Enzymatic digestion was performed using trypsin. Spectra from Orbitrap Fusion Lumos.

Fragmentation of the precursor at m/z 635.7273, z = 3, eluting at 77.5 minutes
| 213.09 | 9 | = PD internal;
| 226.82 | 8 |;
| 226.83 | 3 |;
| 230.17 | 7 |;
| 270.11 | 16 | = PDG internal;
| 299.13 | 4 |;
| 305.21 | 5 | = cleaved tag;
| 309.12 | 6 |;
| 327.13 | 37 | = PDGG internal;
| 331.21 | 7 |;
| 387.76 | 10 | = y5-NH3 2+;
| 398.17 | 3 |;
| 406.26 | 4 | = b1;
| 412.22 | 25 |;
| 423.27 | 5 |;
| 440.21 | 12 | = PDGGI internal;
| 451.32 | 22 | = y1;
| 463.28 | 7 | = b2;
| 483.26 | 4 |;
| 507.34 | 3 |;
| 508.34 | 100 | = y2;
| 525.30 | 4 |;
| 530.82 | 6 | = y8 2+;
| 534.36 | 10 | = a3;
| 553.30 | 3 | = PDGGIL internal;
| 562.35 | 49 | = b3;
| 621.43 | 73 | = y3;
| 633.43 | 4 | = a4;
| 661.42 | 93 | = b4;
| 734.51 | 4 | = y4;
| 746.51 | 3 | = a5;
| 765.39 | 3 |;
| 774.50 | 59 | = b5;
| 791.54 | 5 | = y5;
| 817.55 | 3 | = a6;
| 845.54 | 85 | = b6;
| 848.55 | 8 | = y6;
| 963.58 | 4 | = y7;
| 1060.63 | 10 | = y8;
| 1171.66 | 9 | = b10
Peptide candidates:
* [+304.2071]-TGVVLAPDGGILGK[+304.2071] [0.99]
Formula: C74[13C]14H151N17[15N]4O24
Calculated monoisotopic mass: 1904.1592 Da
Precursor error: +0.5 ppm
Explained intensity: 89%
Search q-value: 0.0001